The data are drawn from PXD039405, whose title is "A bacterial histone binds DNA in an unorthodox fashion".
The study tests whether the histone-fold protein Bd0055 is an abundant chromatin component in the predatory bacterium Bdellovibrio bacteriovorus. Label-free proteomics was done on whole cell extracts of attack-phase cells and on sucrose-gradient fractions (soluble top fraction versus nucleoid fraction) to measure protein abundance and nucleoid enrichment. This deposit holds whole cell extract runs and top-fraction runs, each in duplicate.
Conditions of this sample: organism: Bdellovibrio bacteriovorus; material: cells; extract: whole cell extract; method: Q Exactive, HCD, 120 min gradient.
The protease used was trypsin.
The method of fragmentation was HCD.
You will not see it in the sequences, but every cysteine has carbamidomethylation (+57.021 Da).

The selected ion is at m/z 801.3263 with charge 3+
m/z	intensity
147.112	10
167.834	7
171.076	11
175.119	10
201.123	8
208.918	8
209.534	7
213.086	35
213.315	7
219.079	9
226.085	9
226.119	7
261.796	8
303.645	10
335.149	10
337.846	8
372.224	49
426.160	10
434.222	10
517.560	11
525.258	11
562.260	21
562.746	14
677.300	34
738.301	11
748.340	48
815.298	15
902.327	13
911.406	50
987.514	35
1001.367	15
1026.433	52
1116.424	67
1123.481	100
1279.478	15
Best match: DMGTHSADSVDYPDYADQVCR
Assignment confidence: 0.99
Could also be: none found
Chemical formula: C98H144N28O39S2 | Calculated monoisotopic mass: 2400.9587 Da | Bond coverage: 11 of 20 | Protein match: Ribose-5-phosphate isomerase (B9G79_09060, A0A1Z3N8A3) | Residues: 29-49 | Taxon: Bdellovibrio bacteriovorus | Order taken from the database: D1-D8, V10-D11, D17-Q18
Fragment matches: 1123.481 = y9, 1116.424 = b11, 1026.433 = y8, 911.406 = y7, 748.340 = y6, 213.086 = PD internal, 677.300 = y5, 1279.478 = b12, 815.298 = b8, 902.327 = b9, 175.119 = y1, 434.222 = y3, 335.149 = y2, 219.079 = a2